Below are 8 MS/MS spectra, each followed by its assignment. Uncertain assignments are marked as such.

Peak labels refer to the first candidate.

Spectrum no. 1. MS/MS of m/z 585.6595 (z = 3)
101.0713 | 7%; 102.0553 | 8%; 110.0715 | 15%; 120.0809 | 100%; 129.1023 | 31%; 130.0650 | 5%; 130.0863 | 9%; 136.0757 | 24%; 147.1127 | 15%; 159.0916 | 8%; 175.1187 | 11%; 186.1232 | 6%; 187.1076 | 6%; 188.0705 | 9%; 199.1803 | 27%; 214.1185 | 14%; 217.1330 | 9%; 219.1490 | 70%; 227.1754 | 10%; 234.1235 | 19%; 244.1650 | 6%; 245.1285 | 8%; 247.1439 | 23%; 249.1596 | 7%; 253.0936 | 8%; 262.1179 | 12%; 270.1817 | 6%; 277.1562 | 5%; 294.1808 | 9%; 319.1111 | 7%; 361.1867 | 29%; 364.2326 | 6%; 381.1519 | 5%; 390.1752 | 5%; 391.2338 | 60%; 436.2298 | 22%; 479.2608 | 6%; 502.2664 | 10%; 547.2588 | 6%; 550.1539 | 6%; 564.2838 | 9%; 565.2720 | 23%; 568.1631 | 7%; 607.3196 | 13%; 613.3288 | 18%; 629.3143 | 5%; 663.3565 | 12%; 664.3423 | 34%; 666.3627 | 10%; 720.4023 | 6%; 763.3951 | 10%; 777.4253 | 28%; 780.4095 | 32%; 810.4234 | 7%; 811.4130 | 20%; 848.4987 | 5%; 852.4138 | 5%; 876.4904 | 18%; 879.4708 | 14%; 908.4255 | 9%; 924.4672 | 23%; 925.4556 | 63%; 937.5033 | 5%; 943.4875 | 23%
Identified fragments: Q immonium at 101.0713; H immonium at 110.0715; F immonium at 120.0809; y1-H2O at 129.1023; y1-NH3 at 130.0863; y1 at 147.1127; a2 at 199.1803; b2 at 227.1754; int. LGV at 270.1817; y2-NH3 at 277.1562; y2 at 294.1808; int. VNF at 361.1867; b3 at 364.2326; int. HDQ at 381.1519; int. NFQ at 390.1752; y3 at 391.2338; b4 at 479.2608; y4-NH3 at 502.2664; b5 at 607.3196; y5 at 666.3627; b6 at 720.4023; b7 at 777.4253; y6 at 780.4095; a8 at 848.4987; b8 at 876.4904; y7 at 879.4708
Peptide: LLHDQLGVVNFQPFK
Posterior probability: 99%
Monoisotopic mass: 1753.9515 Da
Error: +2.9 ppm
Bonds covered: 12 of 14
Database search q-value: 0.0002
Protein match: Coatomer subunit alpha (alphaCOP, O77285)
Observed mass: 1753.957 Da
Order not shown by the fragments: F11-Q12

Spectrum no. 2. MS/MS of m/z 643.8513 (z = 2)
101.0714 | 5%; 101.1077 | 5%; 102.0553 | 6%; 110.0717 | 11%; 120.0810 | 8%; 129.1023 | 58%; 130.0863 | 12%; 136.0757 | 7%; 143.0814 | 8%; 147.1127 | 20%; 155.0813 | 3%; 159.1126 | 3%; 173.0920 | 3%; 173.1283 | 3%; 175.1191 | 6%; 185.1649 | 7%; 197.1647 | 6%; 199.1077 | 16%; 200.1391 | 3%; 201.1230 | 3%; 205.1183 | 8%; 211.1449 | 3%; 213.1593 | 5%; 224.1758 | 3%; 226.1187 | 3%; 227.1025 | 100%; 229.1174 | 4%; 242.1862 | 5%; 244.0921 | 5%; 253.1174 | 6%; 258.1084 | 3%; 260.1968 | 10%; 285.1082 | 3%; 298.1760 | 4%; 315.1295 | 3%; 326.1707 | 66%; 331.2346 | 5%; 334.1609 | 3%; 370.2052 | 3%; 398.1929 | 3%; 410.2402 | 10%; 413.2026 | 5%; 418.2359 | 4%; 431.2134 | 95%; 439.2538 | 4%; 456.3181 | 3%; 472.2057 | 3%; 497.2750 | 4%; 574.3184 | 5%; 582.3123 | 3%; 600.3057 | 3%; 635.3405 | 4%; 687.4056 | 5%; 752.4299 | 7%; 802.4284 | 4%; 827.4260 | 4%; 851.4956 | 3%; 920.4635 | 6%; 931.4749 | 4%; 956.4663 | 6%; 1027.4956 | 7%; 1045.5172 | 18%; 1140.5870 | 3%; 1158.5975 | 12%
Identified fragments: a1 at 101.1077; E immonium at 102.0553; y1-H2O at 129.1023; y1-NH3 at 130.0863; y1 at 147.1127; b2-H2O at 224.1758; b2 at 242.1862; y2 at 260.1968; int. NEA at 315.1295; y3 at 331.2346; int. LNED at 472.2057; y5 at 574.3184; b5 at 600.3057; precursor-NH3^2 at 635.3405; y6 at 687.4056; y7 at 802.4284; b7 at 827.4260; y8 at 931.4749; b8 at 956.4663; b9 at 1027.4956; y9 at 1045.5172; b10 at 1140.5870; y10 at 1158.5975
Peptide: KLNEDLNEALK
Posterior probability: 99%
Monoisotopic mass: 1285.6878 Da
Error: +0.2 ppm
Bonds covered: 10 of 10
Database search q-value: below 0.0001
Protein match: Lamin Dm0 (Lam, P08928)
Observed mass: 1285.688 Da
Order not shown by the fragments: none

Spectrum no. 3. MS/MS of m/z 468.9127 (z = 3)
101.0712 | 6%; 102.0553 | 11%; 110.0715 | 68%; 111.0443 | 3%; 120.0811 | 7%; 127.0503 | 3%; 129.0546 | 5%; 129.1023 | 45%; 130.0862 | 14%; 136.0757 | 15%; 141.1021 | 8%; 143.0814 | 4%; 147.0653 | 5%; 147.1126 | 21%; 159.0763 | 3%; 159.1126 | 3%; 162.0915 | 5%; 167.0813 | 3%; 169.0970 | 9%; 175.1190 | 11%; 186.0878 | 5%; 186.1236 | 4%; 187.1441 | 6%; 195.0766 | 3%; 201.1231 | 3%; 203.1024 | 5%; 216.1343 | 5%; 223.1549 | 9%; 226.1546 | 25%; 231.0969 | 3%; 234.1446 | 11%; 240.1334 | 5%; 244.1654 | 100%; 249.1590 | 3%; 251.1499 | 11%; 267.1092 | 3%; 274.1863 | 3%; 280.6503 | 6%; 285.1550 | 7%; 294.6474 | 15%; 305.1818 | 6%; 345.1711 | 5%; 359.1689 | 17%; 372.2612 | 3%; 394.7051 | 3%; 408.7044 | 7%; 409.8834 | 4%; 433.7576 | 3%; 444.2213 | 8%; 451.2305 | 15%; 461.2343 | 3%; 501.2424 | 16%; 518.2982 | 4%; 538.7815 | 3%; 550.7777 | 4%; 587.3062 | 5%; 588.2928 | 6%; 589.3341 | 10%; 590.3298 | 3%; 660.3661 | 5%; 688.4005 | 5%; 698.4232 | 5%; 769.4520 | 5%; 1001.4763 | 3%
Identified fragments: E immonium at 102.0553; H immonium at 110.0715; y1-H2O at 129.1023; y1-NH3 at 130.0862; y1 at 147.1126; int. AS at 159.0763; int. AN at 186.0878; y2-H2O at 216.1343; a2 at 223.1549; y2 at 234.1446; b2 at 251.1499; int. EH at 267.1092; int. VAN at 285.1550; b5^2 at 294.6474; y3 at 305.1818; b6^2 at 359.1689; b7^2 at 408.7044; b8^2 at 444.2213; b4 at 451.2305; b9^2 at 501.2424; y5 at 518.2982; b10^2 at 550.7777; b5 at 588.2928; y6 at 589.3341; y7 at 688.4005; b9 at 1001.4763
Peptide: HLAEHEVANVASK
Posterior probability: 99%
Monoisotopic mass: 1403.7157 Da
Error: +0.4 ppm
Bonds covered: 10 of 12
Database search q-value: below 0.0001
Protein match: Putative fatty acyl-CoA reductase CG8306 (CG8306, Q960W6)
Observed mass: 1403.716 Da
Order not shown by the fragments: H1-L2, A3-E4

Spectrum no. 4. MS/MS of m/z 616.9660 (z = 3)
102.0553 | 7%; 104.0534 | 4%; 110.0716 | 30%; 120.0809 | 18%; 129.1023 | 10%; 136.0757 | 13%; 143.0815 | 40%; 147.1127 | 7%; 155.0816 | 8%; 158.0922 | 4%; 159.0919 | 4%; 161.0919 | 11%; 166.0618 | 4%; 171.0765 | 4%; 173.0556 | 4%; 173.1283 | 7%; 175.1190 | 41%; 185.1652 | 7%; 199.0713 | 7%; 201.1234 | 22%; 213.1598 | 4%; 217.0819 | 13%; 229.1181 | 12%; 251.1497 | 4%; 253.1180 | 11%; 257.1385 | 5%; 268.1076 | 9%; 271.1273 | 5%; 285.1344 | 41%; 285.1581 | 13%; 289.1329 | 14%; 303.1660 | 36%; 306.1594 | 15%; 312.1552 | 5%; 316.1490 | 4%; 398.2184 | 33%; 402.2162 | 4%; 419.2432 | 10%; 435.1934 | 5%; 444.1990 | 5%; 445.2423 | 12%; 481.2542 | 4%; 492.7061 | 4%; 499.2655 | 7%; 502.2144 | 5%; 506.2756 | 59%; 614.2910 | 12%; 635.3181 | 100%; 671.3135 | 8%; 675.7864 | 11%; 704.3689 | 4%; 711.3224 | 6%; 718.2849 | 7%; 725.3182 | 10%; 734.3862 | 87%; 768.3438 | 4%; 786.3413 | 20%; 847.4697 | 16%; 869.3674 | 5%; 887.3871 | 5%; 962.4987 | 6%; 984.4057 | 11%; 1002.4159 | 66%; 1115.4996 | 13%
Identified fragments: E immonium at 102.0553; M immonium at 104.0534; H immonium at 110.0716; F immonium at 120.0809; y1-NH3 at 158.0922; int. DG at 173.0556; int. SL-CO at 173.1283; y1 at 175.1190; int. IV-CO at 185.1652; int. TD-H2O at 199.0713; int. SL at 201.1234; int. IV at 213.1598; int. TD at 217.0819; int. DI at 229.1181; int. HL at 251.1497; a2 at 257.1385; b2 at 285.1344; y2-NH3 at 289.1329; y2 at 306.1594; int. VES at 316.1490; b3 at 398.2184; y3-NH3 at 402.2162; y3 at 419.2432; b8-H2O^2 at 435.1934; b8^2 at 444.1990; b4-H2O at 481.2542; b9-H2O^2 at 492.7061; b4 at 499.2655; y4 at 506.2756; b5 at 614.2910; y5 at 635.3181; b6 at 671.3135; y6 at 734.3862; b7 at 786.3413; y7 at 847.4697; b8 at 887.3871; y8 at 962.4987; b9-H2O at 984.4057; b9 at 1002.4159; b10 at 1115.4996
Peptide: FHLTDGDTDIVESLMR
Posterior probability: 99%
Monoisotopic mass: 1847.8724 Da
Error: +2.1 ppm
Bonds covered: 14 of 15
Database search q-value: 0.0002
Protein match: RNA-binding protein spenito (nito, Q7KMJ6)
Observed mass: 1847.876 Da
Order not shown by the fragments: F1-H2

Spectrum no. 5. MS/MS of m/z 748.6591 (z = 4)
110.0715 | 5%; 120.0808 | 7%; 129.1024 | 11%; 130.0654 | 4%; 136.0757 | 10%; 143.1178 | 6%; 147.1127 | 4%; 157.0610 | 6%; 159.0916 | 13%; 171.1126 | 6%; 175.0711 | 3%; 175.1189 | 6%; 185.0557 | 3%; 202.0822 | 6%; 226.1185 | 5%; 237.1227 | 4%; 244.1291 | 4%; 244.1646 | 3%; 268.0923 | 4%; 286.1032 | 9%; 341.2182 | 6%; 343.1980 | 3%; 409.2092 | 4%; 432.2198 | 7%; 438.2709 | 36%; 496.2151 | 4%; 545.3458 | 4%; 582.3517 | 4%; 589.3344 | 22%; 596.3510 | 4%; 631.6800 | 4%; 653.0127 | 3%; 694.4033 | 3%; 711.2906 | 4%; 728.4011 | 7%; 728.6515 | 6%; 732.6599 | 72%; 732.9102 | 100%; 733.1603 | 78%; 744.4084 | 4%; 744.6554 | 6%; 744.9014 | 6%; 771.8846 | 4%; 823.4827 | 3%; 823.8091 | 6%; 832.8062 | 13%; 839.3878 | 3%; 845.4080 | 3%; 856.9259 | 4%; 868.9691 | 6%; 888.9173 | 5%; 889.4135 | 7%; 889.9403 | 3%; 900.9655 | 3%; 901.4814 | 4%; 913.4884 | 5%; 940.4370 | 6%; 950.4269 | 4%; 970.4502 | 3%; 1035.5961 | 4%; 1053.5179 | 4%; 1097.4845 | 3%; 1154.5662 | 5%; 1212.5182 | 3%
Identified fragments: y1 at 175.1189; y4-CH4SO at 432.2198; y4 at 496.2151; b11^2 at 596.3510; y17^3 at 653.0127; b7 at 694.4033; precursor-CH4SO^4 at 732.6599; precursor-CH4SO^4 13C at 732.9102; precursor-CH4SO^4 13C2 at 733.1603; precursor-NH3^4 at 744.4084; precursor-NH3^4 13C at 744.6554; precursor-NH3^4 13C2 at 744.9014; b23^3 at 832.8062; y16-CH4SO^2 at 868.9691; y16^2 at 900.9655; b10 at 1035.5961
Peptide: RAPNAIALLDRPVVTRPEAQVIDM[Oxidation]SSR
Posterior probability: 60%
Observed mass: 2990.607 Da

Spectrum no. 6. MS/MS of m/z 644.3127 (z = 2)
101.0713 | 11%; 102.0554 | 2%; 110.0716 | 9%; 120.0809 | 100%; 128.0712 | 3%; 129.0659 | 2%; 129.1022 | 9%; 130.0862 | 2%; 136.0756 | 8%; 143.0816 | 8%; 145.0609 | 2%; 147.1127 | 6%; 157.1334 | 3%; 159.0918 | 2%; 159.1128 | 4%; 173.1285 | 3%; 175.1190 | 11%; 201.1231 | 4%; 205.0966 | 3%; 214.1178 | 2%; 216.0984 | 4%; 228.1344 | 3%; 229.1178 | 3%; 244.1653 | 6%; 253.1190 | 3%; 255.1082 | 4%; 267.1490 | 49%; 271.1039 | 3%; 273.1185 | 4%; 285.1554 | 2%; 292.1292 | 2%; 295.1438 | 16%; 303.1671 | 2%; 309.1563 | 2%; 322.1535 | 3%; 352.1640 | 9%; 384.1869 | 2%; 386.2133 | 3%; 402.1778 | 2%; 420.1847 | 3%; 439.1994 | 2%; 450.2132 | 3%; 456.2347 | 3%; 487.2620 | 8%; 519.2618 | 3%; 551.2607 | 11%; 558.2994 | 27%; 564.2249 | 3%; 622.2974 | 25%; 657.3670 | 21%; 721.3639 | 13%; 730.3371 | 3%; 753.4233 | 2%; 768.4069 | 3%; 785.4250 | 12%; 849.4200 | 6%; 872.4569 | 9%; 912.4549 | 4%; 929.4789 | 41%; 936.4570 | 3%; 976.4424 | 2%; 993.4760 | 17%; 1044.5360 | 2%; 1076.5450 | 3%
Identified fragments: Q immonium at 101.0713; F immonium at 120.0809; int. GS at 145.0609; y1 at 175.1190; int. FG at 205.0966; int. SQ at 216.0984; int. QV at 228.1344; int. GSQ-H2O at 255.1082; a2 at 267.1490; int. GSQ at 273.1185; int. FGS at 292.1292; b2 at 295.1438; y2 at 322.1535; b3 at 352.1640; y3-CH4SO at 386.2133; int. FGSQ at 420.1847; b4 at 439.1994; y3 at 450.2132; y4-CH4SO at 487.2620; y4 at 551.2607; y5-CH4SO at 558.2994; y5 at 622.2974; y6-CH4SO at 657.3670; y6 at 721.3639; y7-CH4SO at 785.4250; y7 at 849.4200; y8-CH4SO at 872.4569; y9-CH4SO at 929.4789; y8 at 936.4570; y9-NH3 at 976.4424; y9 at 993.4760; y10-CH4SO at 1076.5450
Peptide: FFGSQVATQM[Oxidation]R
Posterior probability: 99%
Monoisotopic mass: 1286.6078 Da
Error: +2.4 ppm
Bonds covered: 9 of 10
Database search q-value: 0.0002
Protein match: Polyadenylate-binding protein (pAbp, P21187)
Observed mass: 1286.611 Da
Order not shown by the fragments: none

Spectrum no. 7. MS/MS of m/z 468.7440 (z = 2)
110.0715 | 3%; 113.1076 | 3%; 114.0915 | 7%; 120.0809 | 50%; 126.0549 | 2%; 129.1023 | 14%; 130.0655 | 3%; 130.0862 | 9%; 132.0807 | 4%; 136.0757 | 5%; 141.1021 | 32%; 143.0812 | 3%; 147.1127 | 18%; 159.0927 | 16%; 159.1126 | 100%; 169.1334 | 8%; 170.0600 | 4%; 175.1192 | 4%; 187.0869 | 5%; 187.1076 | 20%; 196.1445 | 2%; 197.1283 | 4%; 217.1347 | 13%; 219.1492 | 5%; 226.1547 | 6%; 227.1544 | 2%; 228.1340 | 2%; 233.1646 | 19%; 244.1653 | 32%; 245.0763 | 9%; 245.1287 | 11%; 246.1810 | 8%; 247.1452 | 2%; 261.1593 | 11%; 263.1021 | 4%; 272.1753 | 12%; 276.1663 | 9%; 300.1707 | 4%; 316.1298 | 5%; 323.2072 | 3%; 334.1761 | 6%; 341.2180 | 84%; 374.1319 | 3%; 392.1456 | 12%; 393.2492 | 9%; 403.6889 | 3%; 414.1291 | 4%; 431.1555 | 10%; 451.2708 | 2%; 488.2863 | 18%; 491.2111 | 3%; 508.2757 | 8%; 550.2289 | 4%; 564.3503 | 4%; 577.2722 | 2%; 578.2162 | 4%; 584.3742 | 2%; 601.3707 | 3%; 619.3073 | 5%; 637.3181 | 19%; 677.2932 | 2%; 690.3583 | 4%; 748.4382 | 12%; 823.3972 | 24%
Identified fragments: F immonium at 120.0809; y1-H2O at 129.1023; y1-NH3 at 130.0862; y1 at 147.1127; W immonium at 159.0927; y2 at 246.1810; a2 at 272.1753; b2 at 300.1707; int. EDF-H2O at 374.1319; int. EDF at 392.1456; y3 at 393.2492; y6-NH3^2 at 403.6889; int. WED at 431.1555; int. EDFV at 491.2111; y4 at 508.2757; y5-H2O at 619.3073; y5 at 637.3181; y6 at 823.3972
Peptide: IWEDFVK
Posterior probability: 99%
Monoisotopic mass: 935.4753 Da
Error: -1.9 ppm
Bonds covered: 6 of 6
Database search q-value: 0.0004
Protein match: LD24714p (Prp40, Q9VQK5)
Observed mass: 935.473 Da
Order not shown by the fragments: none

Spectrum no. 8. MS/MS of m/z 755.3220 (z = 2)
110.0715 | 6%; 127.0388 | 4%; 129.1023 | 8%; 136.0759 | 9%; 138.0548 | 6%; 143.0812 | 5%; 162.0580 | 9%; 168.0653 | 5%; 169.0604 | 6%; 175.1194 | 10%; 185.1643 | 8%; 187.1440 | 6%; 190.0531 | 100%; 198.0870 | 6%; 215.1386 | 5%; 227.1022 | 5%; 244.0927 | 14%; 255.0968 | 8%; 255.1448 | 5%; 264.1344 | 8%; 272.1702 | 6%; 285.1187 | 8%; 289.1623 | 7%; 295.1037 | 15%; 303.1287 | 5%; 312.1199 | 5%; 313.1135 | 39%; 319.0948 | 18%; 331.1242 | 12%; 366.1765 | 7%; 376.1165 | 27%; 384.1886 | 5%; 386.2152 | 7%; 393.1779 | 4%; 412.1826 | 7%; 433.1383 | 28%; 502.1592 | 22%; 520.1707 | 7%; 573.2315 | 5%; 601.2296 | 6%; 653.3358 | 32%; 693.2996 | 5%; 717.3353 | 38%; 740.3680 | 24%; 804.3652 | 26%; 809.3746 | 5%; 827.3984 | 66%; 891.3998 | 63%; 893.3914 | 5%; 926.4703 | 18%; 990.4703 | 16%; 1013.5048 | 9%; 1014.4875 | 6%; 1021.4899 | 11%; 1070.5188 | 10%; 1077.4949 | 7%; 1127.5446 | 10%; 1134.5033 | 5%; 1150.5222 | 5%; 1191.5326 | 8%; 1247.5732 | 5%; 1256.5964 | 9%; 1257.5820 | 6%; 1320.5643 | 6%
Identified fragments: a1 at 162.0580; y1 at 175.1194; b1 at 190.0531; int. EGG at 244.0927; b2-CH4SO at 255.0968; y2-NH3 at 255.1448; y2 at 272.1702; b3-CH4SO at 312.1199; b2 at 319.0948; int. EGGS at 331.1242; b3 at 376.1165; y4 at 386.2152; b4 at 433.1383; b5-H2O at 502.1592; b5 at 520.1707; b6-H2O at 601.2296; y7-CH4SO at 653.3358; y7 at 717.3353; y8-CH4SO at 740.3680; y8 at 804.3652; y9-CH4SO at 827.3984; y9 at 891.3998; y10-CH4SO at 926.4703; y10 at 990.4703; y11-CH4SO at 1013.5048; y12-CH4SO at 1070.5188; y11 at 1077.4949; y13-CH4SO at 1127.5446; y12 at 1134.5033; y13 at 1191.5326; y14 at 1320.5643
Peptide: [Acetyl]-M[Oxidation]EGGSVSSPSM[Oxidation]GGPR
Posterior probability: 99%
Monoisotopic mass: 1508.6235 Da
Error: +3.9 ppm
Bonds covered: 11 of 14
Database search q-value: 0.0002
Protein match: RH13835p (Dmel\CG5746, Q8IGI0)
Observed mass: 1508.629 Da
Order not shown by the fragments: P9-M11

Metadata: The biological source of the sample is Drosophila melanogaster. The digestion used trypsin. The instrument was Q Exactive, and the fragmentation method was HCD.